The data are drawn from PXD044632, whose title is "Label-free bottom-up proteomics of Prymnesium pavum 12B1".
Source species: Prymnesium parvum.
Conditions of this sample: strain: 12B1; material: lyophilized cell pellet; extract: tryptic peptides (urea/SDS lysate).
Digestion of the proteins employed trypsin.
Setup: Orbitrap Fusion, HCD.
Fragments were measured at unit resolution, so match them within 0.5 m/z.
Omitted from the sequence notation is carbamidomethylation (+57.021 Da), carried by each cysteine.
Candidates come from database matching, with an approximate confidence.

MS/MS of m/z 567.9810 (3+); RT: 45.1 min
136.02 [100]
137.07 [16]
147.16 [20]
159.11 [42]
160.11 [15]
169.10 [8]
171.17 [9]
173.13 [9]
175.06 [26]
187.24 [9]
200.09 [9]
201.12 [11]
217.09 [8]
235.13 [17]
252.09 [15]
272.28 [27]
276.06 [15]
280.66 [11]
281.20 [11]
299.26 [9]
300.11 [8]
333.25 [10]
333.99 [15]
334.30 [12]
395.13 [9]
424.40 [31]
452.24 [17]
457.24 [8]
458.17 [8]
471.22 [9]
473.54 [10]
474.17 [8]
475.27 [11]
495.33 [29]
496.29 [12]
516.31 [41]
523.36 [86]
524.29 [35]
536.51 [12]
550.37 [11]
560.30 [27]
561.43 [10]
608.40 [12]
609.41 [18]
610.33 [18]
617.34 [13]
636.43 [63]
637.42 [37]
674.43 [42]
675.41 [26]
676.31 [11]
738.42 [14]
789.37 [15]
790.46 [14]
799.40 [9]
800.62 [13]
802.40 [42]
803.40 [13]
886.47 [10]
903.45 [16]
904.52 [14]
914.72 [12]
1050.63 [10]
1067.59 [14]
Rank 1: RGPLVIYNNDSGIKR
How sure: 0.99
Alternatives: none close
Mods: none
Explained intensity: 48%
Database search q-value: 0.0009
Protein match: Large ribosomal subunit protein uL4 C-terminal domain-containing protein (AB1Y20_014226, A0AB34IED7)
Species: Prymnesium parvum
Peaks accounted for:
175.06  y1+
560.30  y5+
280.66  y5++
675.41  y6+
789.37  y7+
395.13  y7++
903.45  y8+
452.24  y8++
516.31  y14+++
424.40  b4+
523.36  b5+
636.43  b6+
799.40  b7+
457.24  b8++
886.47  y8-NH3+
495.33  a5+
608.40  a6+
136.02  imm. Y
524.29  b5+ M+1
561.43  y5+ M+1
676.31  y6+ M+1